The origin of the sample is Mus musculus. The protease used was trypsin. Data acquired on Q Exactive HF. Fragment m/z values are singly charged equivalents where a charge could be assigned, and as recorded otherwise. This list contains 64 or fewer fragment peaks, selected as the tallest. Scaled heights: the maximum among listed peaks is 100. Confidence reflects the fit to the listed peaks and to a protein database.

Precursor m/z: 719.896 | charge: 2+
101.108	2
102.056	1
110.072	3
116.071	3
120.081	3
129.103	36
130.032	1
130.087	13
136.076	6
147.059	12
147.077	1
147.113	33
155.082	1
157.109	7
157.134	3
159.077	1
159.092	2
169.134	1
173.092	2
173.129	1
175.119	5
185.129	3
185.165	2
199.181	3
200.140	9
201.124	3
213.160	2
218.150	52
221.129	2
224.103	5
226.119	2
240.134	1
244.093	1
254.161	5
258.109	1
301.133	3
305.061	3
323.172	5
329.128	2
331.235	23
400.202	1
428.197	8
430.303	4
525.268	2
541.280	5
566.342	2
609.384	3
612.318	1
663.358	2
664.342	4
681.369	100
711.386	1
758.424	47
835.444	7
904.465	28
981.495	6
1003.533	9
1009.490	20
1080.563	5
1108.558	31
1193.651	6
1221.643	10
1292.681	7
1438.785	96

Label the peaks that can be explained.
147.113 = y1; 218.150 = y2; 331.235 = y3; 430.303 = y4; 758.424 = y7; 254.161 = b2; 566.342 = b6; 681.369 = b7; 835.444 = b9; 1009.490 = b10; 1108.558 = b11; 1221.643 = b12; 1292.681 = b13; 129.103 = y1-H2O; 130.087 = y1-NH3; 200.140 = y2-H2O; 201.124 = y2-NH3; 663.358 = b7-H2O; 664.342 = b7-NH3; 981.495 = a10; 1080.563 = a11; 1193.651 = a12; 711.386 = parent-NH3++; 1438.785 = parent; 155.082 = internal PG; 157.134 = internal AL-CO; 185.129 = internal AL; 185.165 = internal VI-CO; 213.160 = internal VI; 226.119 = internal PGA; 329.128 = internal PGC(pam); 428.197 = internal PGC(pam)V; 525.268 = internal PGAALD; 541.280 = internal PGC(pam)VI; 612.318 = internal PGC(pam)VIA; 101.108 = imm. K

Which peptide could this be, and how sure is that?
#1 RPGAALDPGC(pam)VIAK	90%

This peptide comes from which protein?
Acetyl-CoA carboxylase 1 (Acaca, Q5SWU9), residues 803 to 816.